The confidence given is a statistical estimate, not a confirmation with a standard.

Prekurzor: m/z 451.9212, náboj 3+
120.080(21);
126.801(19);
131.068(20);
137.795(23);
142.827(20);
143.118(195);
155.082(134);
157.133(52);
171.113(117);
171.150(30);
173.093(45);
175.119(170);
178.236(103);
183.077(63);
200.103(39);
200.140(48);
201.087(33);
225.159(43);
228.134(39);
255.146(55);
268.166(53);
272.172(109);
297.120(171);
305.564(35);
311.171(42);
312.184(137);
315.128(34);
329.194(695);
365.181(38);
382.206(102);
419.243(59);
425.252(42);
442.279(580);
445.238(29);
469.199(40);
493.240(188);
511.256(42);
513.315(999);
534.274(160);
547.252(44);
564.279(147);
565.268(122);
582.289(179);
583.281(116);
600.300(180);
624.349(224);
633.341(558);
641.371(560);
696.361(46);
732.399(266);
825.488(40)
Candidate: EANLTALQAIGPR
ID confidence: high
Other candidates: none in contention
Modifications: none; Calculated mass: 1352.7412 Da; Share of listed intensity explained: 69%; Bonds covered: 10 of 12; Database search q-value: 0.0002; Order not fixed by the main ion series: E1-A2, L4-T5
Explained peaks:
- internal-IG-CO, 143.118
- internal-GP, 155.082
- internal-IG, 171.113
- a2, 173.093
- y1, 175.119
- b2-H2O, 183.077
- internal-QA, 200.103
- internal-NL-CO, 200.140
- b2, 201.087
- internal-NL, 228.134
- y2-NH3, 255.146
- internal-IGP, 268.166
- y2, 272.172
- b3-H2O, 297.120
- b3, 315.128
- y3, 329.194
- y4-NH3, 425.252
- y4, 442.279
- b5-H2O, 511.256
- y5, 513.315
- b6-H2O, 582.289
- b6-NH3, 583.281
- b6, 600.300
- y6-NH3, 624.349
- y6, 641.371
- b7-NH3, 696.361
- y8, 825.488

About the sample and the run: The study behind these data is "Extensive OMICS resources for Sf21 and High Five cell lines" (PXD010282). The study's record names Spodoptera frugiperda and Trichoplusia ni. Sample details: strain: High Five; material: cells; extract: tryptic peptides, high pH reversed-phase prefractionated; method: MaxQuant Andromeda peak list, HCD FTMS. Digestion of the proteins employed trypsin. The software merged each recognised isotope cluster into one peak at charge 1.